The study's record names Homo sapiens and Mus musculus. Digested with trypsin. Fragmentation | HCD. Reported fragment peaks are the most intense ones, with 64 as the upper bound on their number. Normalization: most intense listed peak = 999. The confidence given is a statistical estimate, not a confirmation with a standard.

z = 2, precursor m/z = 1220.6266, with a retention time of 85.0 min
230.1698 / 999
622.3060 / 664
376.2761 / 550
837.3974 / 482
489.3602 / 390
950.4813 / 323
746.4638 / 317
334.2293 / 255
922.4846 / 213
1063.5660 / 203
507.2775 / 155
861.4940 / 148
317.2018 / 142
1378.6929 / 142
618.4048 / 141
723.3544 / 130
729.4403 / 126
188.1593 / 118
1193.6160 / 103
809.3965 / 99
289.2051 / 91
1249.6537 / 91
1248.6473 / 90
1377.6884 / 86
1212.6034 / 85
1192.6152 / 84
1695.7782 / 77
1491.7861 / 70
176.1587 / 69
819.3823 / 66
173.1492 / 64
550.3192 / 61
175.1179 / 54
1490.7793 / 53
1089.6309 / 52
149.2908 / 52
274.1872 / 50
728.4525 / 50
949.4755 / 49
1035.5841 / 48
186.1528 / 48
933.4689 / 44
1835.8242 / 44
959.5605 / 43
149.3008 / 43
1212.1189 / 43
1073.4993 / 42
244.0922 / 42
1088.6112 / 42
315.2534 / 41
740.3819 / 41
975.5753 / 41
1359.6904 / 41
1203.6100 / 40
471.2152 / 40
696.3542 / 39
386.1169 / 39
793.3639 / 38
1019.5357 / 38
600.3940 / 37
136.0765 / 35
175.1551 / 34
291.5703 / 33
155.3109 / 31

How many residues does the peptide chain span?
16 amino acid residues.

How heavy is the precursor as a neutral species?
It is 2439.239 Da, since (m/z − 1.00728) × 2 gives that value.

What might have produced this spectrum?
{"(+229.16)-SW(+3.99)DTNLIEC(+57.02)NLDQELK(+229.16)": "probable, 90%"}

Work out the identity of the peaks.
230.1698	cleaved tag
244.0922	internal DQ
289.2051	a1+
317.2018	b1+
376.2761	y1+
489.3602	y2+
507.2775	b2+
600.3940	y3-H2O+
618.4048	y3+
622.3060	b3+
723.3544	b4+
728.4525	y4-H2O+
729.4403	y4-NH3+
746.4638	y4+
809.3965	a5+
819.3823	b5-H2O+
837.3974	b5+
861.4940	y5+
922.4846	a6+
950.4813	b6+
1063.5660	b7+
1088.6112	y7+
1192.6152	b8+
1193.6160	b8+ M+1
1212.1189	prec-NH3++
1248.6473	y8+
1249.6537	y8+ M+1
1359.6904	y9-H2O+
1377.6884	y9+
1378.6929	y9+ M+1
1490.7793	y10+
1491.7861	y10+ M+1

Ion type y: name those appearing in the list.
y1, y2, y3, y4, y5, y7, y8, y9 and y10.